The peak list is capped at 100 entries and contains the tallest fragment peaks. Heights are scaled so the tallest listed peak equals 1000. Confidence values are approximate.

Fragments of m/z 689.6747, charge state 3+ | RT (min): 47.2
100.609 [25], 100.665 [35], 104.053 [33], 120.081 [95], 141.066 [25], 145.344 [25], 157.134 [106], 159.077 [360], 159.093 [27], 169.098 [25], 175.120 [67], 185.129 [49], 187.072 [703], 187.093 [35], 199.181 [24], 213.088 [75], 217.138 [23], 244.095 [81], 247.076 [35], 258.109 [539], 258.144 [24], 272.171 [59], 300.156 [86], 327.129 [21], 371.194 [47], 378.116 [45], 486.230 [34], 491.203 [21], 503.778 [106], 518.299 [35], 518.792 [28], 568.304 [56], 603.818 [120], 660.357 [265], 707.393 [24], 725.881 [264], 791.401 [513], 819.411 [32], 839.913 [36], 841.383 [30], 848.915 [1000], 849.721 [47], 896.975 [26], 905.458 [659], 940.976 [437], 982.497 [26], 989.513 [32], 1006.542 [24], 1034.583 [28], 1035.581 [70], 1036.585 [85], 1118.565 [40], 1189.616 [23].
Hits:
1) DAALDMMLAEGLENVYRR, probability 0.99
Formula: C87H143N25O29S2 | Backbone bonds with an ion: 11 of 17 | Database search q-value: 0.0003 | From protein: Aspartate aminotransferase (SAMN02745219_03141, A0A1M6LFM0) | Precursor neutral mass: 2066.002 Da
Peak labels: 175.120: y1 +R, 707.393: y5, 1006.542: y8 +GLE, 503.778: y8²⁺, 568.304: y9²⁺ +E, 603.818: y10²⁺ +A, 660.357: y11²⁺ +L, 725.881: y12²⁺ +M, 791.401: y13²⁺ +M, 848.915: y14²⁺ +D, 905.458: y15²⁺ +L, 940.976: y16²⁺ +A, 187.072: b2 +DA, 258.109: b3 +A, 371.194: b4 +L, 819.411: y6-NH3, 989.513: y8-NH3, 1118.565: y9-NH3, 839.913: y14-H2O²⁺, 159.077: a2, 157.134: internal-AL-CO, 185.129: internal-AL, 244.095: internal-EN, 247.076: internal-DM, 300.156: internal-ALD, 378.116: internal-DMM, 491.203: internal-LDMM, 104.053: imm M

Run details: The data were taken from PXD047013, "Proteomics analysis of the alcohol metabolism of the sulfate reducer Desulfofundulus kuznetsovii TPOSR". Organism: Desulfofundulus sp. TPOSR. Sample conditions: strain: TPOSR (DSM 110707); genome: GCF_011393055.1; material: cells; treatment: lactate (20 mM) as electron donor; time: mid-exponential phase. The protease here was trypsin. Acquisition details: instrument Orbitrap Exploris 480, fragmentation HCD.